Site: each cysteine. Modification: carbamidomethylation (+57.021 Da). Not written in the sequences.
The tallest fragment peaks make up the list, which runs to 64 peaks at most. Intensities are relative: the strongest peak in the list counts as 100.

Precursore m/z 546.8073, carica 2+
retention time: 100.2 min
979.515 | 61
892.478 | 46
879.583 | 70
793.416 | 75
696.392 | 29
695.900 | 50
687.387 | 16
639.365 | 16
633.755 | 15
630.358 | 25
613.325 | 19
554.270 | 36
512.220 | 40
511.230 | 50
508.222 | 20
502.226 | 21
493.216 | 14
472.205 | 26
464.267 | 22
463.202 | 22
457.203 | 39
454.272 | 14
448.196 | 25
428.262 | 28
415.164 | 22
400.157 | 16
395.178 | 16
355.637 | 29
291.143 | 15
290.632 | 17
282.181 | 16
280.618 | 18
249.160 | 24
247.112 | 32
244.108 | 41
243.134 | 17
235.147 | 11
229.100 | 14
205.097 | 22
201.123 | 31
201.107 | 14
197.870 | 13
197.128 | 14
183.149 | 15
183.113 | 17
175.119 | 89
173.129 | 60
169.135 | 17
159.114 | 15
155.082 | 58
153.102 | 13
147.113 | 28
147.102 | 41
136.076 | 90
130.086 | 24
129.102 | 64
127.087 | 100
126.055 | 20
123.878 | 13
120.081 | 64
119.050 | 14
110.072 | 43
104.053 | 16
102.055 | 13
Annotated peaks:
Imm-Y	136.08
a2+	173.13
y1+	175.12
b2-H2O+	183.11
b2+	201.12
b3-H2O+	282.18
y5-NH3+	613.33
y5+	630.36
y6+	793.42
y7+	892.48
y8+	979.52
Assignment: ISVYQLVDR - very strong
Modifications: none; Elemental formula: C49H81N13O15; Monoisotopic mass: 1091.5975 Da; Matched intensity: 27%; Cleavages seen: 5 of 8; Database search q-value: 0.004; Taxon: Chlamydomonas reinhardtii; Observed mass: 1091.600 Da; Residues whose order the peaks leave open: Q5-D8

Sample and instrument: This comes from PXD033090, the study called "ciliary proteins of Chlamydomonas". Source organism: Chlamydomonas reinhardtii. Experimental condition: strain: 21gr (CC-1690, mt+); genotype: wild type; material: cilia. Enzymatic digestion was performed using trypsin. Spectra were recorded on Q Exactive HF using HCD fragmentation.